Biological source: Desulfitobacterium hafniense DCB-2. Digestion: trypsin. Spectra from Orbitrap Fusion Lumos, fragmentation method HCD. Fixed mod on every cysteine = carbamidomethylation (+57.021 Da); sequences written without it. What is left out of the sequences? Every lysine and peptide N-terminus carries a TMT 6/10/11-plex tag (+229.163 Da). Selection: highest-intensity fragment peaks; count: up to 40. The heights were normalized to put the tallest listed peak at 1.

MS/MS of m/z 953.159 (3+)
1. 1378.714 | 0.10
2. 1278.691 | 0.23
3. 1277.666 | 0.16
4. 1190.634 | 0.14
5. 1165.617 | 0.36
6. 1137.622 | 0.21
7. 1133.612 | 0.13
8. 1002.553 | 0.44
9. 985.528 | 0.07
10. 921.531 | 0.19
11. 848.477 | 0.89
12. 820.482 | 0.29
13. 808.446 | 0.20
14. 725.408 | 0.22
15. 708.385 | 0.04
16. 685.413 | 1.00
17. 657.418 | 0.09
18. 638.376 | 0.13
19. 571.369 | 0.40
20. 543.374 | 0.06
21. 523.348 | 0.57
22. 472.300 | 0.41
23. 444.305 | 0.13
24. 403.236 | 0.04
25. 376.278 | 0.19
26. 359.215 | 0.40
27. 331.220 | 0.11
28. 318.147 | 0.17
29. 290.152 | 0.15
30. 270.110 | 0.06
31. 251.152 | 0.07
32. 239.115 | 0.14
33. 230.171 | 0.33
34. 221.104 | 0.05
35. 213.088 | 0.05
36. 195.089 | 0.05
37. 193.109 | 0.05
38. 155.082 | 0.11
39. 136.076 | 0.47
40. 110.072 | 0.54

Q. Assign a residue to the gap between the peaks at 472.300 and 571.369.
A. The peaks are 99.069 apart, matching valine (V) with residue mass 99.068.

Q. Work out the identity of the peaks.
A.
- 110.072: H immonium
- 136.076: Y immonium
- 155.082: PG internal
- 213.088: PD internal
- 221.104: HT-18 internal
- 230.171: cleaved tag
- 239.115: HT internal
- 251.152: IH internal
- 270.110: GPD internal
- 318.147: YPG internal
- 331.220: a(1)
- 359.215: b(1)
- 376.278: y(1)
- 444.305: a(2)
- 472.300: b(2)
- 523.348: y(2)
- 543.374: a(3)
- 571.369: b(3)
- 638.376: y(3)
- 657.418: a(4)
- 685.413: b(4)
- 708.385: b(10)^2+
- 725.408: y(4)
- 808.446: y(5)-64
- 820.482: a(5)
- 848.477: b(5)
- 921.531: y(6)-64
- 985.528: y(6)
- 1002.553: b(7)
- 1133.612: y(8)-64
- 1137.622: a(8)
- 1165.617: b(8)
- 1190.634: y(9)-64
- 1277.666: y(10)-64
- 1278.691: b(9)
- 1378.714: y(11)-64

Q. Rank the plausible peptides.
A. EIVNYPGYIHTSGPDLM[Oxidation]SDFK (almost certain)

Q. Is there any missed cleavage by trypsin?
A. There are none.

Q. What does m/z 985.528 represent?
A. m/z: 985.528 | Ion: y(6) | Description: the last 6 residues (LMSDFK), charge 1+

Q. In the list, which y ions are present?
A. y1, y2, y3, y4 and y6.

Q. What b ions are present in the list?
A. b1, b2, b3, b4, b5, b7, b8, b9 and b10.